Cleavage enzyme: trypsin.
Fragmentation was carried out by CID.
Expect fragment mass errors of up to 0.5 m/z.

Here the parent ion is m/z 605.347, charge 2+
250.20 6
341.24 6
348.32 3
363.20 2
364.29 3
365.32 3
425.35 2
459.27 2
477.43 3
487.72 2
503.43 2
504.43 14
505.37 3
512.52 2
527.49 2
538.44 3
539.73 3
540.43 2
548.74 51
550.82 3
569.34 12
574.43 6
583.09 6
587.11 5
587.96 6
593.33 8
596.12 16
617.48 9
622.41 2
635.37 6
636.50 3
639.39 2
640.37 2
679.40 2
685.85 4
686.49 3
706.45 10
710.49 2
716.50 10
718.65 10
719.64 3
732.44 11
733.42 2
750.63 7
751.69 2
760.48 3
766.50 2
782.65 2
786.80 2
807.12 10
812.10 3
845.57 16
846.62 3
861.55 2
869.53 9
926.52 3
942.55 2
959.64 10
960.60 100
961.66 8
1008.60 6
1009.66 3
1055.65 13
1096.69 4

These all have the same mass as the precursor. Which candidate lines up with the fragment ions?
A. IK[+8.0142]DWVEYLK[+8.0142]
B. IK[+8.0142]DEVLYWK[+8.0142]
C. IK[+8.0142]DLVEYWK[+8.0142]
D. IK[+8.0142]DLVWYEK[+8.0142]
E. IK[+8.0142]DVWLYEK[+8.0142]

Answer: B, IK[+8.0142]DEVLYWK[+8.0142]. The b and y ion matches total 9 for A, 14 for B, 12 for C, 9 for D and 8 for E.

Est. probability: 99%
Labelled peaks: 341.24 y2 +WK[+8.0142], 504.43 y3 +Y, 617.48 y4 +L, 716.50 y5 +V, 845.57 y6 +E, 960.60 y7 +D, 1096.69 y8 +K[+8.0142], 548.74 y8^2, 250.20 b2 +IK[+8.0142], 365.32 b3 +D, 593.33 b5 +EV, 706.45 b6 +L, 869.53 b7 +Y, 1055.65 b8 +W, 942.55 y7-18, 348.32 b3-17, 505.37 y3 isotope, 846.62 y6 isotope, 961.66 y7 isotope